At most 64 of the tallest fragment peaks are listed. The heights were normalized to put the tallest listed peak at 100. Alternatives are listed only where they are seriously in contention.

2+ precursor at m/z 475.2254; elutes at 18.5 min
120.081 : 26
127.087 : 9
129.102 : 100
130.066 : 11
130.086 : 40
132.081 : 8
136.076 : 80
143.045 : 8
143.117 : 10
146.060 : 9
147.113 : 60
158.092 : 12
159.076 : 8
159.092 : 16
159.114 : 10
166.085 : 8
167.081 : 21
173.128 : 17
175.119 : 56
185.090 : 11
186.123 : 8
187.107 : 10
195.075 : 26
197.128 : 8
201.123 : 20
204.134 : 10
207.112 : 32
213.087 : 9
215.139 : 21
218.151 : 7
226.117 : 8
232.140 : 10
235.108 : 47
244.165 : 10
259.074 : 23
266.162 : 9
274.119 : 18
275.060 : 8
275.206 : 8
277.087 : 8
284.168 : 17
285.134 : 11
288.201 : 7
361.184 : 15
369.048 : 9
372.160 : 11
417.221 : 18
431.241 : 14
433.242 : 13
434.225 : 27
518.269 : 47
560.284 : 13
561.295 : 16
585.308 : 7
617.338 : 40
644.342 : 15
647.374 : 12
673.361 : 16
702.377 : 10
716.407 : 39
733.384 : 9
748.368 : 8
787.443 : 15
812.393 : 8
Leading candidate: EM[+15.9949]LEFHK
Confidence: very likely
Other candidates: EM[+15.9949]IEFHK - long shot
Modifications: oxidation on M2
Elemental formula: C42H64N10O13S
Precursor error: -1.3 ppm
Intensity explained: 28%
Bonds covered: 5 of 6
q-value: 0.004
Neutral mass: 948.436 Da
Residues the ladder does not order: E1-M2
Annotated peaks, assuming the first: y(1) = 147.113; y(2) = 284.168; y(3) = 431.241; y(4) = 560.284; y(5) = 673.361; b(2) = 277.087; y(1)-18 = 129.102; y(1)-17 = 130.086; y(2)-18 = 266.162; b(2)-64 = 213.087; b(2)-18 = 259.074; b(3)-18 = 372.160; Imm-F = 120.081

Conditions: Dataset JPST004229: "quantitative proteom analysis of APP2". organism=Arabidopsis thaliana. Protein cleavage by trypsin. Instrument: Orbitrap Exploris 480 (fragmentation by HCD).